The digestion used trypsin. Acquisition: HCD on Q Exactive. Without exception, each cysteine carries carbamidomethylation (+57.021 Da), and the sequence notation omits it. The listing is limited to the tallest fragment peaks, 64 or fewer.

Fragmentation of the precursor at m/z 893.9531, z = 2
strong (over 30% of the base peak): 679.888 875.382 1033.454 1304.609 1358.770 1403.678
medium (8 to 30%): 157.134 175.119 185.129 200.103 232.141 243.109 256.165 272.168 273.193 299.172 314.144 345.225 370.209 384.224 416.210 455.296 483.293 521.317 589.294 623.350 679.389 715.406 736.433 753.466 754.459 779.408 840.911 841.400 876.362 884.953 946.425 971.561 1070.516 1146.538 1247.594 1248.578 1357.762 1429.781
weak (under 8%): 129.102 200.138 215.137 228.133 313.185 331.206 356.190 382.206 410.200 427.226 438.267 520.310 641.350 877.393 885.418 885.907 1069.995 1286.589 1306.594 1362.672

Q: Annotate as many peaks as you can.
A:
m/z 157.134: a2
m/z 175.119: y1
m/z 185.129: b2
m/z 200.103: int(AQ)
m/z 200.138: int(QV-CO)
m/z 215.137: int(TI)
m/z 228.133: int(QV)
m/z 232.141: y2
m/z 243.109: int(AGN)
m/z 256.165: b3
m/z 299.172: int(AQV)
m/z 313.185: int(IAQ)
m/z 331.206: y3
m/z 356.190: int(AQVG)
m/z 384.224: b4
m/z 455.296: a5
m/z 483.293: b5
m/z 589.294: y5
m/z 623.350: b7-H2O
m/z 736.433: b8-H2O
m/z 875.382: y8
m/z 884.953: p-H2O^2
m/z 946.425: y9
m/z 1033.454: y10
m/z 1146.538: y11
m/z 1247.594: y12
m/z 1286.589: y13-H2O
m/z 1304.609: y13
m/z 1403.678: y14

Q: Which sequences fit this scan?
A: AIAQVGTISAGNDEEVGR (99%)